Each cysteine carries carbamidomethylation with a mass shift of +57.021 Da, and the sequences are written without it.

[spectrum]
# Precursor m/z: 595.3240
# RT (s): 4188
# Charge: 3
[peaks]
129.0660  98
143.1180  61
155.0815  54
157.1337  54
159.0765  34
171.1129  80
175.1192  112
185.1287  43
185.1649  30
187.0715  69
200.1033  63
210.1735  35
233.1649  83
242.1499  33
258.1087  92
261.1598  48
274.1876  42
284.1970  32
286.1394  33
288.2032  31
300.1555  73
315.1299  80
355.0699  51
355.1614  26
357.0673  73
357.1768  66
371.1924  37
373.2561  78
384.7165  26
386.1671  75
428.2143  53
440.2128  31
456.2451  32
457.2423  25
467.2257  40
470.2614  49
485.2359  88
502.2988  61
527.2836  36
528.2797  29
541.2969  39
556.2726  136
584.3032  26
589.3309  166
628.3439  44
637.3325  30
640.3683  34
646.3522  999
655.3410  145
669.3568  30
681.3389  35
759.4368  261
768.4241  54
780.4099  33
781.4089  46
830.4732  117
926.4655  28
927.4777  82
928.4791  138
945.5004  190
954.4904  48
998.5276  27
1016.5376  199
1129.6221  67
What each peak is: 175.1192 (y1 +R), 274.1876 (y2 +V), 373.2561 (y3 +V), 502.2988 (y4 +E), 589.3309 (y5 +S), 646.3522 (y6 +G), 759.4368 (y7 +L), 830.4732 (y8 +A), 945.5004 (y9 +D), 1016.5376 (y10 +A), 1129.6221 (y11 +I), 129.0660 (b2 +GA), 200.1033 (b3 +A), 315.1299 (b4 +D), 386.1671 (b5 +A), 485.2359 (b6 +V), 556.2726 (b7 +A), 655.3410 (b8 +V), 768.4241 (b9 +I), 954.4904 (b11 +AD), 628.3439 (y6-H2O), 928.4791 (y9-NH3), 998.5276 (y10-H2O), 467.2257 (b6-H2O), 637.3325 (b8-H2O), 457.2423 (a6), 528.2797 (a7), 143.1180 (int AV-CO), 157.1337 (int IA-CO), 159.0765 (int AD-CO), 171.1129 (int AV), 185.1287 (int IA), 187.0715 (int AD), 242.1499 (int AVA), 258.1087 (int AAD), 284.1970 (int AVI), 286.1394 (int DAV), 300.1555 (int IAD), 357.1768 (int ADAV), 371.1924 (int IADA)
Possible peptides:
1. GAADAVAVIADALGSEVVR [near certain]
Mods: none; Chemical formula: C76H130N22O27; Monoisotopic mass: 1782.9476 Da; Precursor error: +1.5 ppm; Explained intensity: 80%; Cleavages seen: 17 of 18; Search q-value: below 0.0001; Taxon: Cupriavidus necator; Measured neutral mass: 1782.950 Da

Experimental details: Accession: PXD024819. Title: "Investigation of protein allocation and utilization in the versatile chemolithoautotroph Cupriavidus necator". Material from Cupriavidus necator H16 was analysed. Protease: trypsin. MS2 spectra: HCD, acquired on Q Exactive HF.